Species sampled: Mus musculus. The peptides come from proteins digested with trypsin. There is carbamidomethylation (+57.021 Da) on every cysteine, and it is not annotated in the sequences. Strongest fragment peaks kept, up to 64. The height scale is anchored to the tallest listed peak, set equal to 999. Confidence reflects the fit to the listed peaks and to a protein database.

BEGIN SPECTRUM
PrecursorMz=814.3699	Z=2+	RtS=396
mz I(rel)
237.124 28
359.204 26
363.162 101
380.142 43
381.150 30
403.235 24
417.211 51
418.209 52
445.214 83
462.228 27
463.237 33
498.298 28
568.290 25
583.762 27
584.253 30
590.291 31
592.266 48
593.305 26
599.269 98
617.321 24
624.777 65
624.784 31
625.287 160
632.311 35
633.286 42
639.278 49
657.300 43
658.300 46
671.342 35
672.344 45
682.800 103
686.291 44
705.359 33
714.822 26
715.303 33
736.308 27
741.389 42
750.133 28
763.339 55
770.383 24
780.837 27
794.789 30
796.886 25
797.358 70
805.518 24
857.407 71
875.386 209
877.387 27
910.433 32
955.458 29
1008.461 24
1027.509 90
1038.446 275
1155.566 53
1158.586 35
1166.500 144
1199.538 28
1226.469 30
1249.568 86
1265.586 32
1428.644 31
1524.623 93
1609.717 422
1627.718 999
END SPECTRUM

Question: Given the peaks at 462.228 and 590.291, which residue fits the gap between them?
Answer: The two peaks differ by 128.063; this matches glutamine (Q), residue mass 128.059.

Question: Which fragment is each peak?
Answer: 363.16 (b3) | 403.24 (y3) | 445.21 (b4-NH3) | 462.23 (b4) | 583.76 (y9++) | 590.29 (b5) | 624.78 (y10-NH3++) | 632.31 (y5) | 633.29 (y10++) | 714.82 (y11++) | 875.39 (y7) | 1038.45 (y8) | 1166.50 (y9) | 1265.59 (y10) | 1428.64 (y11)

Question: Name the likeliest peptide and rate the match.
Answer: QAYVQYNEDNVER
Assignment confidence: almost certain, 99%

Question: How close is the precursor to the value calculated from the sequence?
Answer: The m/z calculates to 814.3710, so the error is -1.3 ppm.

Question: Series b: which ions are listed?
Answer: b3, b4 and b5.

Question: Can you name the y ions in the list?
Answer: y3, y5, y7, y8, y9, y10 and y11.